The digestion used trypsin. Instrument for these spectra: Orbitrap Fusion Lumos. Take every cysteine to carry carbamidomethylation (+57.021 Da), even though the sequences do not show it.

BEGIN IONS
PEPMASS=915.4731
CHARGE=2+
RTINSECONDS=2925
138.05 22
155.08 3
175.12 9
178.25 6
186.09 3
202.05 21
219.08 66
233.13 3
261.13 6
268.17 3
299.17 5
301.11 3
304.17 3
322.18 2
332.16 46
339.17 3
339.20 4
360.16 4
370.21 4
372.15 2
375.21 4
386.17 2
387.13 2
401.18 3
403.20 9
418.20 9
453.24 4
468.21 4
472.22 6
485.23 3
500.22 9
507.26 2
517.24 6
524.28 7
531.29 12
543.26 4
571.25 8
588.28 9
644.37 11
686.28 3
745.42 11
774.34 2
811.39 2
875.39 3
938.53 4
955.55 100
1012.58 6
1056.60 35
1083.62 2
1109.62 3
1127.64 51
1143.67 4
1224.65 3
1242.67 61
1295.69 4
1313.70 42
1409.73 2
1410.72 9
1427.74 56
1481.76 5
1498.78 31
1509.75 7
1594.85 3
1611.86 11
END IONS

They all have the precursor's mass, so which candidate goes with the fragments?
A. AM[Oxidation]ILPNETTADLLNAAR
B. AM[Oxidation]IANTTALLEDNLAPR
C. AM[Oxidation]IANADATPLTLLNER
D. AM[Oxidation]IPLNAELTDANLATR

Option: C; peptide: AM[Oxidation]IANADATPLTLLNER. Counting the matched b and y ions gives 5 for A, 9 for B, 20 for C and 5 for D.

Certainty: 99%
Peak labels: 955.55 [y8], 219.08 [b2], 1242.67 [y11], 1427.74 [y13], 1127.64 [y10], 332.16 [b3], 1313.70 [y12], 1056.60 [y9], 1498.78 [y14], 531.29 [y4], 745.42 [y6], 1611.86 [y15], 644.37 [y5], 403.20 [b4], 175.12 [y1], 418.20 [y3], 1410.72 [y13-NH3], 588.28 [b6], 500.22 [b5-NH3], 571.25 [b6-NH3], 1509.75 [b15-NH3], 524.28 [b6-CH4SO], 261.13 [internal M[Oxidation]I], 517.24 [b5], 1481.76 [y14-NH3], 299.17 [internal IAN], 938.53 [y8-NH3], 453.24 [b5-CH4SO], 375.21 [a4], 1295.69 [y12-H2O], 370.21 [internal IANA], 339.20 [b4-CH4SO], 268.17 [b3-CH4SO], 401.18 [y3-NH3], 155.08 [b2-CH4SO], 301.11 [internal NAD], 1594.85 [y15-NH3], 186.09 [internal AN], 1224.65 [y11-H2O], 1109.62 [y10-H2O], 686.28 [b7-NH3], 875.39 [b9], 233.13 [internal M[Oxidation]I-CO], 774.34 [b8], 811.39 [b9-CH4SO], 1409.73 [y13-H2O], 372.15 [internal ANAD]